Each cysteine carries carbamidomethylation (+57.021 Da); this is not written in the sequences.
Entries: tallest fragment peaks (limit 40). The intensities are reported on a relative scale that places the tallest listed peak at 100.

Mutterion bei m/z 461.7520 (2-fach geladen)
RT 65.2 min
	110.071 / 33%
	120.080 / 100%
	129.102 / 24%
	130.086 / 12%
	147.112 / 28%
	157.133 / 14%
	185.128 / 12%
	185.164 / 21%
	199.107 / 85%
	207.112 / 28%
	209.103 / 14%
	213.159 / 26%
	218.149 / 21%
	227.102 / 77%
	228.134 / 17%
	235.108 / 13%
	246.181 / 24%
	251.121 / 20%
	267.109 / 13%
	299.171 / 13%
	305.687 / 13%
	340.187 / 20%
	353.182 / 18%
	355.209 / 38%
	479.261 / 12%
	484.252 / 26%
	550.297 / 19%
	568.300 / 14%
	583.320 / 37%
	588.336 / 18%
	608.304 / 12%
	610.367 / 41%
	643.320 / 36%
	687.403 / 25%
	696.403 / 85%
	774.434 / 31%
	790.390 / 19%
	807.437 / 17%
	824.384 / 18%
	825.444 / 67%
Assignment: PELVEHAK
Estimated probability: 0.99
Chemical formula: C41H67N11O13
Precursor mass error: -2.7 ppm
Share of listed intensity explained: 59%
Bonds covered: 7 of 7
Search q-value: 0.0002
Organism: Homo sapiens
Observed mass: 921.489 Da
Residues whose order the peaks leave open: none
Matched peaks: 696.40 [y6] | 199.11 [a2] | 227.10 [b2] | 825.44 [y7] | 355.21 [y3] | 583.32 [y5] | 110.07 [H immonium] | 147.11 [y1] | 213.16 [internal LV] | 484.25 [y4] | 129.10 [y1-H2O] | 218.15 [y2] | 185.16 [internal LV-CO] | 340.19 [b3] | 353.18 [b6++] | 807.44 [y7-H2O] | 209.10 [internal HA] | 568.30 [b5] | 267.11 [internal EH] | 130.09 [y1-NH3] | 479.26 [internal LVEH]

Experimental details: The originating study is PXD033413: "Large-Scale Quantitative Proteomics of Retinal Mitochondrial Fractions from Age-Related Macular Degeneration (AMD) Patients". Species of origin: Homo sapiens. The sample: material: retinal pigment epithelium, organelle-enriched fraction; clinical group: early AMD (Minnesota Grading System stage 2). Protease for the digest: trypsin. Tandem mass spectra were obtained on Orbitrap Fusion Lumos.